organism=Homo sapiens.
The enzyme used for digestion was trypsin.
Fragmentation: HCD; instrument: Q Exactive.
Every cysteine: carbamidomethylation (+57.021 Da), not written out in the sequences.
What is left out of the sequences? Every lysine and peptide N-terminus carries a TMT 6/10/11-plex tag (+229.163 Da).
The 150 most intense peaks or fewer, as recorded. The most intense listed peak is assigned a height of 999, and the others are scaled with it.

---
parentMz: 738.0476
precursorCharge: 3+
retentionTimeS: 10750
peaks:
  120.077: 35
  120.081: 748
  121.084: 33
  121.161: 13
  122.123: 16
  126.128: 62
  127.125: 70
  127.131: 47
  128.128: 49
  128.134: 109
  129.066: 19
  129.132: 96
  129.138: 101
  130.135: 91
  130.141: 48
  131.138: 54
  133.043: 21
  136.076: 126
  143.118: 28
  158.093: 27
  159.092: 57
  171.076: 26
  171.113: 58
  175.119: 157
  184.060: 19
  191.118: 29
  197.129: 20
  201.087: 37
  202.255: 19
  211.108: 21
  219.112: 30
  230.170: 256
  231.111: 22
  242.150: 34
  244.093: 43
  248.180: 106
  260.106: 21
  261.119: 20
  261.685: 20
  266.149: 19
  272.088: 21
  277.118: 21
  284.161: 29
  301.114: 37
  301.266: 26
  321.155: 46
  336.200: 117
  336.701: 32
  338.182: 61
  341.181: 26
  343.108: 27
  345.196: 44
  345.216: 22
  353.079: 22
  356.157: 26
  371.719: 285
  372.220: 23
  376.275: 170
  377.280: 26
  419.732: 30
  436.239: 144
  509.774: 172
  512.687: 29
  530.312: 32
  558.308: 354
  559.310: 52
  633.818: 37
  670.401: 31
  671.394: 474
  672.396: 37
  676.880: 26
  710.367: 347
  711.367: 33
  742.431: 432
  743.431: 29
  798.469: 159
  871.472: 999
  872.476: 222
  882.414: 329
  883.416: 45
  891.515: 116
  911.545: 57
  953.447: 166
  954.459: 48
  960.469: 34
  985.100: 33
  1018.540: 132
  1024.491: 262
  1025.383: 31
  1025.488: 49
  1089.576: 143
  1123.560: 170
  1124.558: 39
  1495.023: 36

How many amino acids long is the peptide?
Residues: 18.

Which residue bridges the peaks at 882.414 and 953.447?
A residue mass of 71.037, that of alanine (A), matches the observed gap of 71.033.

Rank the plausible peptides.
DVNLAEFAVAAGDQMLYR
P(correct): 0.99

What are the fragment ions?
| m/z | ion |
|---|---|
| 175.119 | y1 |
| 338.182 | y2 |
| 710.367 | y5 |
| 882.414 | y7 |
| 953.447 | y8 |
| 1024.491 | y9 |
| 1123.560 | y10 |
| 345.196 | b1 |
| 558.308 | b3 |
| 671.394 | b4 |
| 742.431 | b5 |
| 871.472 | b6 |
| 1018.540 | b7 |
| 1089.576 | b8 |
| 158.093 | y1-NH3 |
| 321.155 | y2-NH3 |
| 530.312 | a3 |
| 129.066 | internal-AG |
| 143.118 | internal-AV-CO |
| 171.113 | internal-AV |
| 191.118 | internal-FA-CO |
| 201.087 | internal-AE |
| 219.112 | internal-FA |
| 242.150 | internal-AVA |
| 244.093 | internal-DQ |
| 260.106 | internal-QM |
| 277.118 | internal-EF |
| 301.114 | internal-GDQ |
| 120.081 | F immonium |
| 136.076 | Y immonium |
| 230.170 | whole tag |
| 126.128 | reporter |
| 127.125 | reporter |
| 127.131 | reporter |
| 128.128 | reporter |
| 128.134 | reporter |
| 129.132 | reporter |
| 129.138 | reporter |
| 130.135 | reporter |
| 130.141 | reporter |
| 131.138 | reporter |
| 121.084 | F immonium 13C |
| 559.310 | b3 13C |
| 672.396 | b4 13C |
| 711.367 | y5 13C |
| 743.431 | b5 13C |
| 872.476 | b6 13C |
| 883.416 | y7 13C |
| 1025.488 | y9 13C |
| 1124.558 | y10 13C |

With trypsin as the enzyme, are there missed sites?
No missed cleavages.

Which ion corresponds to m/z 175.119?
At m/z 175.119 the ion is y1, which denotes the last residue (R), charge 1+.